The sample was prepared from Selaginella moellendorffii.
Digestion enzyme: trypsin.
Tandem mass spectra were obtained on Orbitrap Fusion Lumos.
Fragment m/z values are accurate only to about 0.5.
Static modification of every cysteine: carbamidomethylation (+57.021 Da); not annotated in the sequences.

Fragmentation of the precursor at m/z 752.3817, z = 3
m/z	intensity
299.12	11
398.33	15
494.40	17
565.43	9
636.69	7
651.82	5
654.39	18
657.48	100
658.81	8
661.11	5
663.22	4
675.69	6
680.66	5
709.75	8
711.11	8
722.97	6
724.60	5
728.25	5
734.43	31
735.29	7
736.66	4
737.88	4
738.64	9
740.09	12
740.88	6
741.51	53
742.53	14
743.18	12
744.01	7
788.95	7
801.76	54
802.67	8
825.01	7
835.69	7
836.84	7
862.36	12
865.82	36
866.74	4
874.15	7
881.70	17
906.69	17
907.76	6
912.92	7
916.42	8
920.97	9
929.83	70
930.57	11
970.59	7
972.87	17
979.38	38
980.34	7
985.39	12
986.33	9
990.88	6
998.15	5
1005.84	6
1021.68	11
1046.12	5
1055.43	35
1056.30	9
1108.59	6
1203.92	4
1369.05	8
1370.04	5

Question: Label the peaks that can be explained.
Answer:
- y18^2, 929.83
- y16^2, 801.76
- b8, 741.51
- y19^2, 979.38
- y17^2, 865.82
- b22^2, 1055.43
- b7, 654.39
- b21-18^2, 972.87
- y4, 494.40
- y9, 906.69
- b19^2, 881.70
- b5, 398.33
- b8 13C, 742.53
- b4, 299.12
- y5, 565.43
- y14^2, 709.75
- b15^2, 711.11
- y8, 835.69
- y9 13C, 907.76
- y13^2, 661.11
- b22-18^2, 1046.12

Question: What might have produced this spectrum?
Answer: {"(+42.01)-AGGAVQQSPPGEEVAAQAASLFK": "almost certain"}

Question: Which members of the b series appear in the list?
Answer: b4, b5, b7, b8, b15, b19 and b22.

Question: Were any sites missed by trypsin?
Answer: None present.